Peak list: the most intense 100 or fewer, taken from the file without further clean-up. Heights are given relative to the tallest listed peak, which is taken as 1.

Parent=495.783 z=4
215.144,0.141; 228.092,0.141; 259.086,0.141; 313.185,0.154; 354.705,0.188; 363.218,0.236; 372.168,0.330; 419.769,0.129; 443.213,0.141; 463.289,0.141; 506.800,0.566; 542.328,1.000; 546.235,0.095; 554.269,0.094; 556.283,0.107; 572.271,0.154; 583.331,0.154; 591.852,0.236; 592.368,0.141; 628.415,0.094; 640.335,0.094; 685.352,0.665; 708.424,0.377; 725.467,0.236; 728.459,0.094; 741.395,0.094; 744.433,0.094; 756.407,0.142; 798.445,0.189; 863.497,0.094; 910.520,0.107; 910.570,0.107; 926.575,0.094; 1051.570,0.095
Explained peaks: 215.144 -> a2; 354.705 -> y6-NH3²⁺; 363.218 -> y6²⁺; 419.769 -> y7²⁺; 443.213 -> int EEIA; 463.289 -> y8²⁺; 506.800 -> y9²⁺; 542.328 -> y10²⁺; 583.331 -> y11-NH3²⁺; 591.852 -> y11²⁺; 685.352 -> b6; 708.424 -> y6-NH3
Best hit: LEEIAELVASSLPSPLRR
Match probability: 90%
Modified residues: none | Calculated monoisotopic mass: 1979.1051 Da | Taxon: Homo sapiens | Observed mass: 1979.103 Da | Stretches of unproven order: L1-E6, P13-R18

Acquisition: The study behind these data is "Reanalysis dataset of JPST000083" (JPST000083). Species sampled: Homo sapiens. Conditions of this sample: strain: 414C2 induced pluripotent stem cell line; material: cells. The peptides result from digestion with trypsin. Which instrument? TripleTOF 5600.